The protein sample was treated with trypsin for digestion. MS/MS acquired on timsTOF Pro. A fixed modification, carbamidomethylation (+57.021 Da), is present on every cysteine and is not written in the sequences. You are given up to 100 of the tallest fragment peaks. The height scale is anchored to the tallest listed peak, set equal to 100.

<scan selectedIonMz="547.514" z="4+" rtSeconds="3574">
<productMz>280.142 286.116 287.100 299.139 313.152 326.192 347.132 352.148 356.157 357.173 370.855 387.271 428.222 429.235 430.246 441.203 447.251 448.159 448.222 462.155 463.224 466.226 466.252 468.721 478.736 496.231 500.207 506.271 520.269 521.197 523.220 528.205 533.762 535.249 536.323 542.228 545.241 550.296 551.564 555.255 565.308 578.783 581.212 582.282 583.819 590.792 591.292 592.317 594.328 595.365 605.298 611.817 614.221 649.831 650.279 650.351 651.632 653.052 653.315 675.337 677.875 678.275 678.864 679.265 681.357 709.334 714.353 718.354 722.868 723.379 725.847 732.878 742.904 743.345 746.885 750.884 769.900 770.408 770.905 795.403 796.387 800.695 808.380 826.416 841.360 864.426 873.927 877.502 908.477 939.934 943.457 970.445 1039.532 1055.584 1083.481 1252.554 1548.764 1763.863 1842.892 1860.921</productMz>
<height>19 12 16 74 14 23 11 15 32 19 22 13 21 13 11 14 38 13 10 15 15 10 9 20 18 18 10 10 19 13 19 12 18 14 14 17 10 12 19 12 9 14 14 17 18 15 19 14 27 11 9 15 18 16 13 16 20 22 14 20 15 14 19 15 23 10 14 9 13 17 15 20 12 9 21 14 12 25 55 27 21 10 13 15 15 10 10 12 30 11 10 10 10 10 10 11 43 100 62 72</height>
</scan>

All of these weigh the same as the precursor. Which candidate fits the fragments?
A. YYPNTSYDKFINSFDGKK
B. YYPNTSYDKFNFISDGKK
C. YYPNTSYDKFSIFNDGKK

Choose A, YYPNTSYDKFINSFDGKK. Counting the matched b and y ions gives 11 for A, 8 for B and 8 for C.

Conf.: 0.99
Marked peaks:
  299.139 a2
  313.152 internal-PNT
  352.148 internal-TSY
  447.251 y4
  448.222 internal-FDGK
  521.197 b4-NH3
  583.819 y10-NH3²⁺
  592.317 y10²⁺
  594.328 y5
  649.831 y11²⁺
  675.337 y17³⁺
  678.275 internal-PNTSYD
  681.357 y6
  722.868 y12-NH3²⁺
  795.403 y7
  873.927 y15-NH3²⁺
  908.477 y8
  1548.764 y13
  1763.863 y15
  1842.892 y16-H2O
  1860.921 y16